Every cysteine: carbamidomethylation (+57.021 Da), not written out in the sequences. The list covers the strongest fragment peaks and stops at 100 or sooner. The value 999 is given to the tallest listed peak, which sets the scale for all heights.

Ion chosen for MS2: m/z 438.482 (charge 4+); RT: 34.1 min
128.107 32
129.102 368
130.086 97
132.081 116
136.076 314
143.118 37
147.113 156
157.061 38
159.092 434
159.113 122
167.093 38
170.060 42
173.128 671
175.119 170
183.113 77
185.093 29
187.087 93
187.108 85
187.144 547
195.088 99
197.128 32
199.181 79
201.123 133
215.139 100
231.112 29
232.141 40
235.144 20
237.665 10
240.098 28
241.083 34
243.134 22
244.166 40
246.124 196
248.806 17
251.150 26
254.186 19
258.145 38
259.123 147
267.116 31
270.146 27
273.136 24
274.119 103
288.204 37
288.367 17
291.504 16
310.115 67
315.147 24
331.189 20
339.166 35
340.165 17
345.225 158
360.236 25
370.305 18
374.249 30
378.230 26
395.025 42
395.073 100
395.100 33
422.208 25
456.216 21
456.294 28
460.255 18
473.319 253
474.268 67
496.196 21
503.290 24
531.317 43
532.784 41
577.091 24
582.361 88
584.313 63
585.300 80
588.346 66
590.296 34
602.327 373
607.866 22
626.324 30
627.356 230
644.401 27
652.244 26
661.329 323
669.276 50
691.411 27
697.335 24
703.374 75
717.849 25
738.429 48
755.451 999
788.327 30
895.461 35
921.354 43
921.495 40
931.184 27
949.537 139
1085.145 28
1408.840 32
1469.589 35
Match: VSISNWDGHPNQLRK
Chance of being right: 90%
Mods: none
Chemical formula: C76H119N25O23
Taxon: Schistosoma mansoni
Measured neutral mass: 1749.899 Da
Order not fixed by the main ion series: V1-S2, I3-W6, G8-H9, P10-R14
Annotated peaks: 755.451 y6; 159.092 imm W; 129.102 y1-18; 147.113 y1; 949.537 y8; 159.113 a2; 130.086 y1-17; 187.108 b2; 310.115 int DGH; 738.429 y6-17; 532.784 y9^2; 378.230 y6^2; 717.849 y12-17^2; 496.196 int WDGH

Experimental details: Organism(s): Schistosoma mansoni. Digestion: trypsin.